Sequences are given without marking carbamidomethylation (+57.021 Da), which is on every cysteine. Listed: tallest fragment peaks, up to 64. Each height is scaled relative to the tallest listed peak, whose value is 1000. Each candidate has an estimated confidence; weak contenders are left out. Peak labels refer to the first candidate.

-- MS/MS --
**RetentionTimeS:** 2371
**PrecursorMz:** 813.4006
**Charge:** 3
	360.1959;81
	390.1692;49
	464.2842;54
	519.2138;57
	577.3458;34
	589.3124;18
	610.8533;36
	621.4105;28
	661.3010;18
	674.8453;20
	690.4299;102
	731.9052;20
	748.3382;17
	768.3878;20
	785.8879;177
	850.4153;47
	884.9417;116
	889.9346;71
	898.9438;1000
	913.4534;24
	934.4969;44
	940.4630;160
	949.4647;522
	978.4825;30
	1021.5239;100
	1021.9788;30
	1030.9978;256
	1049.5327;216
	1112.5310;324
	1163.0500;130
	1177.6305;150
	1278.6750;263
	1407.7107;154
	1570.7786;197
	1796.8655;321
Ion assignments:
577.3458	y5
690.4299	y6 +I
934.4969	y8 +T(fo)D
1049.5327	y9 +D
1177.6305	y10 +K
589.3124	y10^2
1278.6750	y11 +T
1407.7107	y12 +E
1570.7786	y13 +Y
785.8879	y13^2
850.4153	y14^2 +E
1796.8655	y15 +P
898.9438	y15^2
949.4647	y16^2 +T
1030.9978	y17^2 +Y
1112.5310	y18^2 +Y
1163.0500	y19^2 +T
889.9346	y15-H2O^2
940.4630	y16-H2O^2
1021.9788	y17-H2O^2
360.1959	b3-H2O
390.1692	int(PEY)
519.2138	int(PEYE)
Top candidate: LTYYTPEYETKDT(fo)DILAAFR (90%)
Mods: formylation on T13
Elemental formula: C112H164N24O37
Monoisotopic mass: 2437.1689 Da
Bond coverage: 14 of 19
Precursor neutral mass: 2437.180 Da
Residues whose order the peaks leave open: T13-D14, L16-R20

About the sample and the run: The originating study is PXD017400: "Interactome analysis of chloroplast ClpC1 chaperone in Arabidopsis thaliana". Species sampled: Arabidopsis thaliana. Recorded for this sample: material: rosette leaf, StrepTactin affinity eluate. enzyme=trypsin. The data come from Q Exactive.